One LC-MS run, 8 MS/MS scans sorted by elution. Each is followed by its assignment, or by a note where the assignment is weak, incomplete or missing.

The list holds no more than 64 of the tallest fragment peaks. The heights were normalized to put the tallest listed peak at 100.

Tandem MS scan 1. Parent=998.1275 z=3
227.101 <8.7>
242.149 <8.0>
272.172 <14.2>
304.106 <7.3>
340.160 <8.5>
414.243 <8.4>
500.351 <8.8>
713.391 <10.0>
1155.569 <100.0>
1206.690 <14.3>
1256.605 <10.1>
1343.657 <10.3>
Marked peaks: y2 +PR (272.172), y4 +AA (414.243), y7 +AVE (713.391), y11 (1155.569), y12 +T (1256.605), y13 +S (1343.657), PE internal (227.101), IQ internal (242.149), PQN internal (340.160)
Possible identities: {"ADIQDTTETPQNFSTSTPETDAVEAAPR": 0.60}

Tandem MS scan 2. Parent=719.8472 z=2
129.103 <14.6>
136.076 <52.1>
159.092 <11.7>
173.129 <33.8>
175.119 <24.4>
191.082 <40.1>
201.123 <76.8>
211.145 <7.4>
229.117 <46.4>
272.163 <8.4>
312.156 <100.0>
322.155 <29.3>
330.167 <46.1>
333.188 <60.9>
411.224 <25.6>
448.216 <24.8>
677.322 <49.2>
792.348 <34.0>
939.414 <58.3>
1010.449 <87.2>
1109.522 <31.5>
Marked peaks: y1 +R (175.119), y3 +GT (333.188), y4 +N[Deamidated] (448.216), y6 +TQ (677.322), y7 +D (792.348), y8 +F (939.414), y9 +A (1010.449), y10 +V (1109.522), b2 +DL (229.117), b3 +T (330.167), b3-H2O (312.156), b4-H2O (411.224), a2 (201.123)
Possible identities: {"DLTVAFDTQN[Deamidated]GTR": 0.99}
Chemical formula: C60H95N17O24
Explained intensity: 77%
Protein: ABC transporter ATP-binding protein (MLI01_17740, A0A4Y4B7W5)

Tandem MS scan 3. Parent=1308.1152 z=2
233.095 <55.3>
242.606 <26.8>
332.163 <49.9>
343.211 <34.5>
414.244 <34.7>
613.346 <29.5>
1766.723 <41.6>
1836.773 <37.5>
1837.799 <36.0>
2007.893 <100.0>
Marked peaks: y3 +PAR (343.211), y4 +A (414.244), y6 +AQ (613.346), b2 +TM (233.095), b3 +V (332.163)
Possible identities: {"TMVYLGLADEEEVYEEEAQAPAR at M+2": 0.60}

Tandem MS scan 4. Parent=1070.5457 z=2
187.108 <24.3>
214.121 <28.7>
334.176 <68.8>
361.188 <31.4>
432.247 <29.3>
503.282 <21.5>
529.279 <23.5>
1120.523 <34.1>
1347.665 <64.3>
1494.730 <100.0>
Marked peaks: y4 (432.247), y5 +A (503.282), y11 (1120.523), y14 +GGI (1347.665), y15 +F (1494.730), b2 +SV (187.108), b3 +F (334.176), b5-H2O (529.279), VN internal (214.121), FVN internal (361.188)
Possible identities: {"SVFVNVFGGITAC[Carbamidomethyl]DAVAN[Deamidated]GIK": 0.85}
Chemical formula: C95H150N24O30S
Explained intensity: 100%
Protein: Succinate--CoA ligase [ADP-forming] subunit beta (sucC, A0AAD3X1V0)

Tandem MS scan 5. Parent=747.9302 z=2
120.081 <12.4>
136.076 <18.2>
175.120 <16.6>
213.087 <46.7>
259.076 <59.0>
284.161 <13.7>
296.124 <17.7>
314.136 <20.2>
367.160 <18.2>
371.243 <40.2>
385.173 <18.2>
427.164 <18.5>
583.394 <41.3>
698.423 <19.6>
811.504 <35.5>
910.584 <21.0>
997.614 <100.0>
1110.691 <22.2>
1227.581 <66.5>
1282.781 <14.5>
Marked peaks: y1 +R (175.120), y3 +PV (371.243), y5 +LV (583.394), y6 +D (698.423), y7 +L (811.504), y8 +V (910.584), y9 +S (997.614), y10 +L (1110.691), y12 +TA (1282.781), b2 +PD (213.087), b3 +T (314.136), b4 +A (385.173), b3-H2O (296.124), b4-H2O (367.160)
Possible identities: {"PDTALSVLDLVPVR": 0.99}
Chemical formula: C67H115N17O21
Explained intensity: 70%

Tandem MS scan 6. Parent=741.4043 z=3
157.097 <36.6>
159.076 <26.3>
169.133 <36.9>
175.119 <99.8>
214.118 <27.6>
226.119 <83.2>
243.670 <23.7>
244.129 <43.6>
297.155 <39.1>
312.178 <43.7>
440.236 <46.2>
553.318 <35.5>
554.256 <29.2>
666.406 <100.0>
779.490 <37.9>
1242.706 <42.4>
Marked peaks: y1 +R (175.119), y2 +H (312.178), y3 +Q (440.236), y4 +L (553.318), y5 +L (666.406), y6 +L (779.490), b2 +VG (157.097), b3 +S (244.129), b3-H2O (226.119), b4-H2O (297.155), SA internal (159.076), VN internal (214.118), PVNQD internal (554.256)
Possible identities: {"VGSAPVNQDIYDALLLLQHR": 0.90}
Chemical formula: C99H160N28O30
Explained intensity: 86%
Protein: Amidophosphoribosyltransferase (purF, A0A4Y4B4J9)

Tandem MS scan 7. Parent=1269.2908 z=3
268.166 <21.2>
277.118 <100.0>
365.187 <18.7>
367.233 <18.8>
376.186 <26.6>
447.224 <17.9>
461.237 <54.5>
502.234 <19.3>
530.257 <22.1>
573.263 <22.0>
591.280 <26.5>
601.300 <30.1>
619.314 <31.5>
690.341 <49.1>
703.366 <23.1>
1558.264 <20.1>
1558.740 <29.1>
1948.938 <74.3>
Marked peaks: y5 (461.237), y7 +LE (703.366), y33^2 (1558.264), b2 +FE (277.118), b3 +V (376.186), b6 +TAA (619.314), b7 +A (690.341), y6-NH3 (573.263), y18-NH3 (1948.938), b5-H2O (530.257), b6-H2O (601.300), APV internal (268.166), PVAV internal (367.233)
Possible identities: {"FEVTAAAPVAVAGAAGGAGAAEAEEEKDSFDVILEAAGDK at M+1": 0.60}

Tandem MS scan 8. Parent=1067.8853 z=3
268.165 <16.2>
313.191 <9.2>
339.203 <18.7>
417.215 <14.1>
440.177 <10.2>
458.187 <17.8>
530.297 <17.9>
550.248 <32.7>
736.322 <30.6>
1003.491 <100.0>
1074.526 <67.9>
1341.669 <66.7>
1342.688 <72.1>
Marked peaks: y6 (550.248), y7 +W (736.322), y10 +PAV (1003.491), y11 +A (1074.526), y14 +PGI (1341.669), b4-H2O (417.215), b5-H2O (530.297), IGP internal (268.165), GAAL internal (313.191), PGIA internal (339.203)
Possible identities: {"SISFLLGDGAGAALIGPSETPGIAPAVWGSDGSK at M+3": 0.60}

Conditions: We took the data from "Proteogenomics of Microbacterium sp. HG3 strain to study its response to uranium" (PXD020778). The biological source of the sample is Microbacterium sp. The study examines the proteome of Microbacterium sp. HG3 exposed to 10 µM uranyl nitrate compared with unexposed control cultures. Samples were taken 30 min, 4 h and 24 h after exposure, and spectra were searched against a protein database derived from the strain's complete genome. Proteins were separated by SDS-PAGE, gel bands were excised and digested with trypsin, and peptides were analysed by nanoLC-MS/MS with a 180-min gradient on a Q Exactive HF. Protein digestion was performed with trypsin. Analysis was carried out on Q Exactive HF.